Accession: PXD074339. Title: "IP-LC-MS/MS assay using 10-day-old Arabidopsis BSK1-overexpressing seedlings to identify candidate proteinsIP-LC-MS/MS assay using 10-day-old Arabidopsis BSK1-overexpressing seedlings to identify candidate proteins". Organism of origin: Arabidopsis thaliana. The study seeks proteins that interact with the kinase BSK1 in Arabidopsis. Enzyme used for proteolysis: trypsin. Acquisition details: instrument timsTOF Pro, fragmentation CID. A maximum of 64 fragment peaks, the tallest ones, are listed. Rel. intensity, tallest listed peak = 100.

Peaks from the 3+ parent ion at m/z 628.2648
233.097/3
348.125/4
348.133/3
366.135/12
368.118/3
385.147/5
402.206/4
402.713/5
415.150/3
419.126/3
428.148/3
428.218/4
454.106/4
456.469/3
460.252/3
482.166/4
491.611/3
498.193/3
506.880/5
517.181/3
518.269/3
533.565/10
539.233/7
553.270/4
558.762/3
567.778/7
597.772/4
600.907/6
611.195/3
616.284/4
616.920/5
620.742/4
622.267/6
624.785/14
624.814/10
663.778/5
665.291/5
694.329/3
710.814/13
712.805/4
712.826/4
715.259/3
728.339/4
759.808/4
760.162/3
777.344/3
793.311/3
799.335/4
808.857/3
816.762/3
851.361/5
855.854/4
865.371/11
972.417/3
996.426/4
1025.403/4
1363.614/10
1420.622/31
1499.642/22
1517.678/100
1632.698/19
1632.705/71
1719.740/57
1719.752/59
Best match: YSDPGDNESDERSQQR
Estimated probability: 0.90
Mods: none | Molecular formula: C73H111N25O34 | Calculated monoisotopic mass: 1881.7725 Da | Precursor mass error: +0.0 ppm | Matched intensity: 50% | Bonds covered: 9 of 15 | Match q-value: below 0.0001 | Neutral mass: 1881.773 Da
Peak labels: 233.097 (b2-H2O), 348.125 (b3-H2O), 366.135 (b3), 402.206 (y6(2+)), 518.269 (y4), 558.762 (y9-H2O(2+)), 567.778 (y9(2+)), 616.284 (y10-NH3(2+)), 622.267 (parent-H2O(3+)), 624.785 (y10(2+)), 710.814 (y12(2+)), 851.361 (y15-H2O(2+)), 1363.614 (y11), 1420.622 (y12), 1499.642 (y13-H2O), 1517.678 (y13), 1632.698 (y14), 1719.740 (y15)